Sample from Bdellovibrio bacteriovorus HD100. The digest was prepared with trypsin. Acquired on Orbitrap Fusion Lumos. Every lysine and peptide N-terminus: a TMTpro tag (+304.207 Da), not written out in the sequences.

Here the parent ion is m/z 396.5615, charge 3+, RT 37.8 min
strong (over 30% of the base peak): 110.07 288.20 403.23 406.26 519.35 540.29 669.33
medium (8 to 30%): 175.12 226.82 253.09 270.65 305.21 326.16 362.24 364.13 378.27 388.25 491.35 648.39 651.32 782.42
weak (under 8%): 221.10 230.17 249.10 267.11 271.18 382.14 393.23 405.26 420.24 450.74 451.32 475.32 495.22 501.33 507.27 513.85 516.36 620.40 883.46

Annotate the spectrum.
110.07 imm H, 175.12 y(1), 249.10 internal EH-H2O, 253.09 internal HD, 267.11 internal EH, 270.65 y(4)^2, 271.18 y(2)-NH3, 288.20 y(2), 305.21 intact tag, 326.16 y(5)-H2O^2, 364.13 internal EHD-H2O, 378.27 a(1), 382.14 internal EHD, 393.23 b(4)^2, 403.23 y(3), 406.26 b(1), 450.74 b(5)^2, 491.35 a(2), 495.22 internal IEHD, 501.33 b(2)-H2O, 519.35 b(2), 540.29 y(4), 620.40 a(3), 648.39 b(3), 651.32 y(5)-H2O, 669.33 y(5), 782.42 y(6)

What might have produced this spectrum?
TIEHDLR
Chance of being right: 99%
Other possibilities: none close

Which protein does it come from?
Prolyl oligopeptidase family protein (Bd3466, Q6MHS4), residues 67 to 73.